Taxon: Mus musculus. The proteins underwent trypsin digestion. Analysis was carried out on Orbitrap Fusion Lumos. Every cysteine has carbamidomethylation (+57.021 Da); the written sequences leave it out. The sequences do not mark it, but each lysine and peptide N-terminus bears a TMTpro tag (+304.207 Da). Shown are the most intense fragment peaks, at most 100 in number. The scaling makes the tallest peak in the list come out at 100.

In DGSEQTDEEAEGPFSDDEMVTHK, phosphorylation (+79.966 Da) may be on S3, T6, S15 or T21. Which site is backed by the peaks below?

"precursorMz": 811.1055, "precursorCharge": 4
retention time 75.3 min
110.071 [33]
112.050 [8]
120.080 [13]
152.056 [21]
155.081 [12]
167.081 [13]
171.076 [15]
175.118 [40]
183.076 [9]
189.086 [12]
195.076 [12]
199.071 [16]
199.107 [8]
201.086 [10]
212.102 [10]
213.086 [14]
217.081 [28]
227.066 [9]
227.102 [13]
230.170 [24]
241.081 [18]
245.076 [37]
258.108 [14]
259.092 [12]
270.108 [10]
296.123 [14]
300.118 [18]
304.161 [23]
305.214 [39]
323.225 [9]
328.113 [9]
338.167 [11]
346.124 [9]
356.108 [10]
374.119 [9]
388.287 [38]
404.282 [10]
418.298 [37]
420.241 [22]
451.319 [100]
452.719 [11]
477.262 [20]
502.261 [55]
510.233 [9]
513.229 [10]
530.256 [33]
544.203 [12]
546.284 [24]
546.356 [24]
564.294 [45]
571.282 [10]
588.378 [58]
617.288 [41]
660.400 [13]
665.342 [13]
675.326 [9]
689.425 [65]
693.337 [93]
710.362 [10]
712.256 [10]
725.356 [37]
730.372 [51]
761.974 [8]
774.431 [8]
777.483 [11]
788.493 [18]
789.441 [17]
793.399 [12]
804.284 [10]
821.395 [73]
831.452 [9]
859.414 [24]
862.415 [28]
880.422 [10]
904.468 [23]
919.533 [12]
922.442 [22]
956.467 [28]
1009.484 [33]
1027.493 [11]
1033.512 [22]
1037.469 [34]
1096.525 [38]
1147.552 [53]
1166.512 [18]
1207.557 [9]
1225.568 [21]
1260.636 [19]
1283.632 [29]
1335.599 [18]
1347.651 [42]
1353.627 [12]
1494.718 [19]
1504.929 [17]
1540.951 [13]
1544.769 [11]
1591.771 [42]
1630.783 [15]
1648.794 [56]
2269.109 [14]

The modification resides on S15; written in full, DGSEQTDEEAEGPFS(ph)DDEMVTHK. The signal assigned to y3 at 689.425, y4 at 788.493 and y5 at 919.533 is compatible with S15 and not with T21. Ion(s) b6 at 922.442, b7 at 1037.469 and b8 at 1166.512: match for S15, no match for T6. There is a fit between b3 at 564.294, b4 at 693.337 and b5 at 821.395 and S15, and none between b3 at 564.294, b4 at 693.337 and b5 at 821.395 and S3.

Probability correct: 99%
Labelled peaks:
451.319 y1
588.378 y2
689.425 y3
788.493 y4
919.533 y5
420.241 b1
477.262 b2
564.294 b3
693.337 b4
821.395 b5
922.442 b6
1037.469 b7
1166.512 b8
1347.651 y9-H3PO4
1494.718 y10-H3PO4
1591.771 y11-H3PO4
1648.794 y12-H3PO4
546.284 b3-H2O
675.326 b4-H2O
665.342 a4
793.399 a5
258.108 internal-AEG
328.113 internal-TDE-H2O
346.124 internal-TDE
356.108 internal-DEE-H2O
374.119 internal-DEE
110.071 imm. H
120.080 imm. F
305.214 cleaved tag